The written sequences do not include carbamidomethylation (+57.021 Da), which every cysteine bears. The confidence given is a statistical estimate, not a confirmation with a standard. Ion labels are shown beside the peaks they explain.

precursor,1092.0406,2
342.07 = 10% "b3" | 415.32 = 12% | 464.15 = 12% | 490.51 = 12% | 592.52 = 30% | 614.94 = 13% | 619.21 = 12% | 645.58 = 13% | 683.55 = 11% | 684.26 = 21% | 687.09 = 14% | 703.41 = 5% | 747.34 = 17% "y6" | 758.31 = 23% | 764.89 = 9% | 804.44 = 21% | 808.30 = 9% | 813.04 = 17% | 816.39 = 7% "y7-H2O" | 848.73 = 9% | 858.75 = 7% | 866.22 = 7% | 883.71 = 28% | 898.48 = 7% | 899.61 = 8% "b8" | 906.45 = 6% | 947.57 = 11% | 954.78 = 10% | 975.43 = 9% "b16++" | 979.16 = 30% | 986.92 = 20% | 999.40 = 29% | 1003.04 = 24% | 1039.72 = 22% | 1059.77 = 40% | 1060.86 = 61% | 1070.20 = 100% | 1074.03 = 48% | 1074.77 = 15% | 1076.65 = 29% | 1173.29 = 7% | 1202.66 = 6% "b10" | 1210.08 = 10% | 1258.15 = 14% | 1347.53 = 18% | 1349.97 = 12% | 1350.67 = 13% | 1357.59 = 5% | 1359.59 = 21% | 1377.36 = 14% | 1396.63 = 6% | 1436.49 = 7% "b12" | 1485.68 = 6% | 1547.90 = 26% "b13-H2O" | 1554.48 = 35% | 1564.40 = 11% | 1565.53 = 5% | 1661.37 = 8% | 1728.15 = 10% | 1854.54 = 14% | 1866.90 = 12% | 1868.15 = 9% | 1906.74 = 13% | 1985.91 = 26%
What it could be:
1. [+42.0106]-AEVLQSTQRFFSEQQQSK - 30%
Measured neutral mass: 2182.067 Da

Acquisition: The sample under study is from Homo sapiens. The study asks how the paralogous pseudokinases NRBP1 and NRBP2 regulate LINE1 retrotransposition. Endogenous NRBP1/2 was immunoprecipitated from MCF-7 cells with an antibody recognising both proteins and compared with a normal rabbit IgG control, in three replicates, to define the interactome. The enzyme used for digestion was trypsin. Fragment masses are of low resolution, good to about 0.5 m/z.